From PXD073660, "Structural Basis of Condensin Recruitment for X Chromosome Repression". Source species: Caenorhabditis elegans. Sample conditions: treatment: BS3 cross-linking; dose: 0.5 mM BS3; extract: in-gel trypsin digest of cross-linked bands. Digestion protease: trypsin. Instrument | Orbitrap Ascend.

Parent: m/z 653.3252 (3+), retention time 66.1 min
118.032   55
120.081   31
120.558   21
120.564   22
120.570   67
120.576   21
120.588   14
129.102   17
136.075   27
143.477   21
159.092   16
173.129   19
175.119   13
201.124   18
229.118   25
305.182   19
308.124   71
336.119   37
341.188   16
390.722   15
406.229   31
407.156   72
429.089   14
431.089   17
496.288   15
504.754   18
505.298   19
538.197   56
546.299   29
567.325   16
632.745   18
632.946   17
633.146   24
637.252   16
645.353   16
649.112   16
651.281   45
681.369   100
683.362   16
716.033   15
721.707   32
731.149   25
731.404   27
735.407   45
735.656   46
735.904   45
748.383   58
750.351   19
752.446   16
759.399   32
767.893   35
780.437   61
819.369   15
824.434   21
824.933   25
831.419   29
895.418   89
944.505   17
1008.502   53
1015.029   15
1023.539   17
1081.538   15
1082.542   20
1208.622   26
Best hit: [Carbamidomethyl]-DYAMIVSLLM[Oxidation]NEVTSAK (tentative, 50%); else D[Carbamidomethyl]YAMIVSLLM[Oxidation]NEVTSAK (doubtful, 20%)
The peaks do not settle the modification site.
Measured neutral mass: 1956.954 Da
Peak identities under the best match: 895.418: y8, 407.156: b3, 308.124: a2, 748.383: y7, 538.197: b4, 1008.502: y9, 651.281: b5, 336.119: b2, 767.893: y14-17(2+), 406.229: y4, 831.419: y8-64, 136.075: imm(Y), 1208.622: y11, 750.351: b6, 305.182: y3, 505.298: y5, 504.754: y9(2+), 201.124: y2-17, 129.102: y1-18, 944.505: y9-64, 819.369: b7-18